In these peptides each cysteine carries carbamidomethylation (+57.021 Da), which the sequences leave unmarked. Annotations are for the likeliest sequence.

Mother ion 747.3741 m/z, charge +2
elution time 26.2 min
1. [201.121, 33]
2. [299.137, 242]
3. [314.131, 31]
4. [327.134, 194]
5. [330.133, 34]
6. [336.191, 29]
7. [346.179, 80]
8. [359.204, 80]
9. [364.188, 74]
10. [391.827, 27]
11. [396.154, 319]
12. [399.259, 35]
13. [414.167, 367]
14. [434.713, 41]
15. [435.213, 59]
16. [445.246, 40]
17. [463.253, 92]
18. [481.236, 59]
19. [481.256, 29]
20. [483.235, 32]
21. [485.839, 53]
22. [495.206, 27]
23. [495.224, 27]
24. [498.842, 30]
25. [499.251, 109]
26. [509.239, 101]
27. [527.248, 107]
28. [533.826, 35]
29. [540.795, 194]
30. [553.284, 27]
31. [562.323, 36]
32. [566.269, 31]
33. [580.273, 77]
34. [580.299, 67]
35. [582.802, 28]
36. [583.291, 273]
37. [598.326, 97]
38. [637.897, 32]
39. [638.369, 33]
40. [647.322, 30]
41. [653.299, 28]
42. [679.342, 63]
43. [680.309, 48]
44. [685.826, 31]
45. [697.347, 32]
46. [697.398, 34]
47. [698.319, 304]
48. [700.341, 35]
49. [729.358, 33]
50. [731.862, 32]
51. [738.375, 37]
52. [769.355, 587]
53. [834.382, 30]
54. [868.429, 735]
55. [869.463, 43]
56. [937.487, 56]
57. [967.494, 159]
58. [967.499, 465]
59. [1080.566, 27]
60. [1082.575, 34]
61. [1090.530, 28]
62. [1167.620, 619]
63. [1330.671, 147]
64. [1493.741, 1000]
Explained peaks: SI internal = 201.121 | a2+ = 299.137 | b2+ = 327.134 | y3+ = 359.204 | YSI internal = 364.188 | b3-H2O+ = 396.154 | SIVV internal = 399.259 | b3+ = 414.167 | y8++ = 434.713 | YSIV internal = 463.253 | a4+ = 499.251 | b4-H2O+ = 509.239 | b4+ = 527.248 | y10++ = 540.795 | y5-NH3+ = 566.269 | y5+ = 583.291 | y6-H2O+ = 680.309 | y6+ = 698.319 | prec-H2O++ = 738.375 | y7+ = 769.355 | y8+ = 868.429 | y9+ = 967.494 | y10+ = 1080.566 | y11+ = 1167.620 | y12+ = 1330.671 | prec+ = 1493.741
Top hit: YYSIVVADSHSPR (0.99)
Modifications: none
Mass error: +1.7 ppm
Protein: Small ribosomal subunit protein bS16 (rpsP, B8GVS9)
Precursor neutral mass: 1492.734 Da
Termini: one end was not made by the enzyme

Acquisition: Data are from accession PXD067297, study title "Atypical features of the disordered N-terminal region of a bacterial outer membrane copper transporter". Sample organism: Caulobacter vibrioides NA1000. Recorded for this sample: strain: NA1000; medium: PYE. The protease here was trypsin. For these measurements the instrument was timsTOF Pro.